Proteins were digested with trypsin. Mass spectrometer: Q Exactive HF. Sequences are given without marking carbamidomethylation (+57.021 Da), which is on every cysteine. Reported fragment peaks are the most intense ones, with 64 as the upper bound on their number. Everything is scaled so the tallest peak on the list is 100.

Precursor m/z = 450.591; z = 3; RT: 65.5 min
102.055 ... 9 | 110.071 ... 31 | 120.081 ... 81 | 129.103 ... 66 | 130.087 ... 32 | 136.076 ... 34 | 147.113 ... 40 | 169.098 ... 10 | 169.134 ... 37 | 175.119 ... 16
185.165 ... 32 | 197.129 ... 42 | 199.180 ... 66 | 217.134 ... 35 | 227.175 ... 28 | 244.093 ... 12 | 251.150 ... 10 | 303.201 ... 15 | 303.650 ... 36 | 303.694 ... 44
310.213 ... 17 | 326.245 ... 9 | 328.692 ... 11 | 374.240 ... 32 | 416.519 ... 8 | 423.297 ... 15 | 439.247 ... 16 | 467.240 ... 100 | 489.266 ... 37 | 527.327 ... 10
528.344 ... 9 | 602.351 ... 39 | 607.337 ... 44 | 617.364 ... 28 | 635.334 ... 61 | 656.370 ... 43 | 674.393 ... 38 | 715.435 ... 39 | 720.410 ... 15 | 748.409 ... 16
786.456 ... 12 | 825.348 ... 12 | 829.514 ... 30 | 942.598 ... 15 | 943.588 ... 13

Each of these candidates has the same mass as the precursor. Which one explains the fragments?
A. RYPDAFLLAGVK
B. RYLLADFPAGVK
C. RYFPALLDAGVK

The answer is C, RYFPALLDAGVK.

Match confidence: 99%
Identified fragments:
  147.113 y1 +K
  303.201 y3 +GV
  374.240 y4 +A
  489.266 y5 +D
  602.351 y6 +L
  715.435 y7 +L
  467.240 b3 +RYF
  635.334 b5 +PA
  748.409 b6 +L
  129.103 y1-H2O
  130.087 y1-NH3
  439.247 a3
  607.337 a5
  169.098 int PA
  199.180 int LL-CO
  227.175 int LL
  244.093 int DAG
  120.081 imm F
  136.076 imm Y